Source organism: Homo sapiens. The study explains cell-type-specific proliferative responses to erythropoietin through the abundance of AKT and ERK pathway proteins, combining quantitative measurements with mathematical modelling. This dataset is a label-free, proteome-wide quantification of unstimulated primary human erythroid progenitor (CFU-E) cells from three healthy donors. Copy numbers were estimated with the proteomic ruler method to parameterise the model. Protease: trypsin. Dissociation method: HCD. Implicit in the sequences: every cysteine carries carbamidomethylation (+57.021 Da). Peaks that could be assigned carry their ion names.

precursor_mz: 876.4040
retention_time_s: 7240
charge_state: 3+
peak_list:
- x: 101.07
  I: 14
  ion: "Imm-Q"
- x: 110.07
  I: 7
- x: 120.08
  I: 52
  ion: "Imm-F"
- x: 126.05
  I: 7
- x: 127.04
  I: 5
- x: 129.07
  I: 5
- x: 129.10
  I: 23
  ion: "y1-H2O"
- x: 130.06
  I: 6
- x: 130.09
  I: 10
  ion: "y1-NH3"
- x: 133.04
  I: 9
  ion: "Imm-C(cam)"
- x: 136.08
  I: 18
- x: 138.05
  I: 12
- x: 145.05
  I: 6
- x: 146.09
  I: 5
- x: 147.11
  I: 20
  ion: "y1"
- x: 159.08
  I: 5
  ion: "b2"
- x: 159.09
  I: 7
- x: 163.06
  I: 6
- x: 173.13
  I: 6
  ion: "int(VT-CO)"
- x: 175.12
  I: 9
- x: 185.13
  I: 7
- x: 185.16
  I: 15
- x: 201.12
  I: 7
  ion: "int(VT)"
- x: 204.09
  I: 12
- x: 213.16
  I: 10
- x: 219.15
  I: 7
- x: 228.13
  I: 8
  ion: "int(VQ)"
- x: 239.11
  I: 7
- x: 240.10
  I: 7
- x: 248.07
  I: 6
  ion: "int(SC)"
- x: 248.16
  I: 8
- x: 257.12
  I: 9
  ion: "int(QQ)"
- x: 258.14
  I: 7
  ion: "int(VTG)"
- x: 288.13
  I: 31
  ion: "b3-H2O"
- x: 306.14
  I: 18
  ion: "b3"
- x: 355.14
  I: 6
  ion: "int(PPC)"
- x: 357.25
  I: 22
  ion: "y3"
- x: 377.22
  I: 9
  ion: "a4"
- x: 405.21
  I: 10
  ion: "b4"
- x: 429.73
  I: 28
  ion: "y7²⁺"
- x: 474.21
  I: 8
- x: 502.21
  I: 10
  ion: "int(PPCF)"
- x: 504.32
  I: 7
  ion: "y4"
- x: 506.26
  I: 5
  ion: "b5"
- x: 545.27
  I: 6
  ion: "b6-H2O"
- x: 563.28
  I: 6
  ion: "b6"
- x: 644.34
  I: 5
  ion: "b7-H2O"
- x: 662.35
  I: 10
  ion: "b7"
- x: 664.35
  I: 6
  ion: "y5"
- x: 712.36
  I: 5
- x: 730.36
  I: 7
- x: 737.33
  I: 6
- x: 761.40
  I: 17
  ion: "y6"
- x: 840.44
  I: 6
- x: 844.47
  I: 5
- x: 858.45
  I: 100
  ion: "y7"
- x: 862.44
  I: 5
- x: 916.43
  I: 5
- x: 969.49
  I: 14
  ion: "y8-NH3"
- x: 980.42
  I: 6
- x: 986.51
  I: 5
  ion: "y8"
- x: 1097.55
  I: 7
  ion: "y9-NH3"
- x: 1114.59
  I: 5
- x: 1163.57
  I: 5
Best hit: ASFVTGVN(+0.98)CETSCVQQPPCFPLK
Posterior probability: 85%
Close rivals: ASFVTGVNCETSCVQ(+0.98)QPPCFPLK [10%]
Modified residues: deamidation on N8
Error: +1.4 ppm
Matched intensity: 69%
Cleavages seen: 13 of 22
Protein match: Myeloperoxidase (MPO, P05164)
Residues: 273-295
Species: Homo sapiens
Precursor neutral mass: 2626.190 Da